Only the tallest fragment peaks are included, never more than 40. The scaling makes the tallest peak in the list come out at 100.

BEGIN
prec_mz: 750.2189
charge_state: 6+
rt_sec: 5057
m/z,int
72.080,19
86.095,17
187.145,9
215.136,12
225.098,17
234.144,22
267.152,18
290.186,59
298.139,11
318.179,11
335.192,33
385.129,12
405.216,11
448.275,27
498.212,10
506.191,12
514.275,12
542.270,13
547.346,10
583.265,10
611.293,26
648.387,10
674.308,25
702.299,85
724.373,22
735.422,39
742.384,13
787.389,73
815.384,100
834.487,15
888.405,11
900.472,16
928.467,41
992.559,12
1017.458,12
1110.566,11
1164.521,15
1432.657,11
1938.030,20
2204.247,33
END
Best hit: [Carbamidomethyl]-FLSHC[Carbamidomethyl]LLVTLAC[Carbamidomethyl]HHPAEFTPAVHASLDKFFSAVSTVLTSK (low, 40%)
Fragment matches: Imm-V (72.080); Imm-L/I (86.095); internal SH (225.098); y2+ (234.144); a2+ (290.186); internal PAE (298.139); b2+ (318.179); y3+ (335.192); internal SHC[Carbamidomethyl] (385.129); b3+ (405.216); y4+ (448.275); internal LSHC[Carbamidomethyl] (498.212); internal AC[Carbamidomethyl]HH (506.191); b8++ (514.275); b4+ (542.270); y5+ (547.346); y6+ (648.387); a5+ (674.308); b5+ (702.299); y7+ (735.422); a6+ (787.389); b6+ (815.384); y8+ (834.487); a7+ (900.472); b7+ (928.467); y10+ (992.559); b9-H2O+ (1110.566); y18+ (1938.030)

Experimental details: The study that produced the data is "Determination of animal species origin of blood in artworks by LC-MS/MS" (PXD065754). Sample conditions: extract: tryptic peptide digest. Protease used: trypsin. Spectra from timsTOF HT.